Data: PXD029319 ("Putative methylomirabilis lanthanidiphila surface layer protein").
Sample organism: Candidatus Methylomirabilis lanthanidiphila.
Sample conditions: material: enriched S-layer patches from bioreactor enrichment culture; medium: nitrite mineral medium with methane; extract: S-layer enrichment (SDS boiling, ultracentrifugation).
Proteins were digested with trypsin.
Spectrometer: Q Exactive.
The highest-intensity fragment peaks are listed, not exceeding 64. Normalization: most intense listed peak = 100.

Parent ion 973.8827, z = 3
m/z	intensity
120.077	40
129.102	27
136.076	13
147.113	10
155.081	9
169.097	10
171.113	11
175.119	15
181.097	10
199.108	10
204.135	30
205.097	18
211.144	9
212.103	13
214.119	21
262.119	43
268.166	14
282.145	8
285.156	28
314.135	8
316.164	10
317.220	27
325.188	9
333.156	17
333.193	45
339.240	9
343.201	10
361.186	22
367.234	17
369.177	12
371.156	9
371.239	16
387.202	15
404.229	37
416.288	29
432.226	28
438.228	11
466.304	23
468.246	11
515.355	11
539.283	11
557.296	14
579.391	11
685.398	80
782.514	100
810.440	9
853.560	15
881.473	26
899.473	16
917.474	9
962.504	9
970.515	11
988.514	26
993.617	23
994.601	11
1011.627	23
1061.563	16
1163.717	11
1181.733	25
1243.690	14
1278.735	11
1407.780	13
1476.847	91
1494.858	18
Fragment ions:
782.514	y8
1476.847	y16
333.193	a4
262.119	b3
404.229	a5
204.135	y2
416.288	y4
285.156	int(GGVA)
432.226	b5
317.220	y3
129.102	y1-H2O
988.514	b11
1181.733	y13
1011.627	y11
993.617	y11-H2O
466.304	int(PGLVV)
361.186	b4
214.119	int(GGV)
205.097	b2
367.234	int(PGLV)
899.473	b10-H2O
853.560	y9
268.166	int(VAP)
557.296	int(PTTSVA)
369.177	int(TD[Dehydrated]GI)
171.113	int(VA)
579.391	int(PGLVVI)
1163.717	y13-H2O
1278.735	y14
515.355	y5
994.601	y11-NH3
169.097	int(AP)
199.108	int(PT)
343.201	int(ALGT)
147.113	y1
181.097	int(PT-H2O)
155.081	int(PG)
325.188	int(GVAP)
917.474	b10
211.144	int(LP)
Peptide: FGGVAPTTSVALGTALPTD[Dehydrated]GIGTAPGLVVIGK 0.65; alternatively FGGVAPTTSVALGTALPT[Dehydrated]DGIGTAPGLVVIGK 0.10; alternatively FGGVAPTTSVALGT[Dehydrated]ALPTDGIGTAPGLVVIGK 0.10
Protein: IPTL-CTERM protein sorting domain-containing protein (MELA_00855, A0A564ZIL9); Organism: Candidatus Methylomirabilis; Precursor neutral mass: 2918.626 Da